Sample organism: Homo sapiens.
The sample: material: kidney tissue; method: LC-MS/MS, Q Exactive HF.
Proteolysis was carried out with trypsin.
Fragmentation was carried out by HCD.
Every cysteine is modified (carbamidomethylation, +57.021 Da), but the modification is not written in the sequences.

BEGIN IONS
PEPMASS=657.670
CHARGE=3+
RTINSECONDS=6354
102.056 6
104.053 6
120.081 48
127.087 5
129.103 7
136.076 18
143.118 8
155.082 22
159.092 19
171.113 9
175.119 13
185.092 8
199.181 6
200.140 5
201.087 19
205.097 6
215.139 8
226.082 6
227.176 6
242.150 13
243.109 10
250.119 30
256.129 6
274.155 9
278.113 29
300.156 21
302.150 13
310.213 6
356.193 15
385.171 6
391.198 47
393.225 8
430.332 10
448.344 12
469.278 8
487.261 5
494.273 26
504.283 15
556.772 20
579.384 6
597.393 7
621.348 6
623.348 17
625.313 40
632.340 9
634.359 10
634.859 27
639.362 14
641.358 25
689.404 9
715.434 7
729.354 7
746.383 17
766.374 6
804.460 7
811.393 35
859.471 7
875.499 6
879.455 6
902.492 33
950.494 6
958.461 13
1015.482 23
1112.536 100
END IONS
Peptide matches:
  NYIIQNIPGFWMTAFR	very strong
Mods: none; Formula: C94H135N23O22S; Calculated mass: 1969.9873 Da; Bonds covered: 13 of 15; Protein match: Testis-specific Y-encoded-like protein 1 (TSPYL1, Q9H0U9); Measured neutral mass: 1969.988 Da; Order not shown by the fragments: N1-Y2, A14-F15
Peak labels: {"M immonium": 104.053, "F immonium": 120.081, "internal PG-CO": 127.087, "Y immonium": 136.076, "internal PG": 155.082, "W immonium": 159.092, "y1": 175.119, "internal II-CO": 199.181, "internal GF": 205.097, "internal II": 227.176, "internal IQ": 242.150, "internal QN": 243.109, "a2": 250.119, "b2": 278.113, "internal PGF": 302.150, "internal IQN": 356.193, "b3": 391.198, "y3": 393.225, "internal IIQN": 469.278, "y4": 494.273, "b4": 504.283, "y9²⁺": 556.772, "y5": 625.313, "b5": 632.340, "b6-NH3": 729.354, "b6": 746.383, "y6": 811.393, "b7": 859.471, "y7": 958.461, "y8": 1015.482, "y9": 1112.536}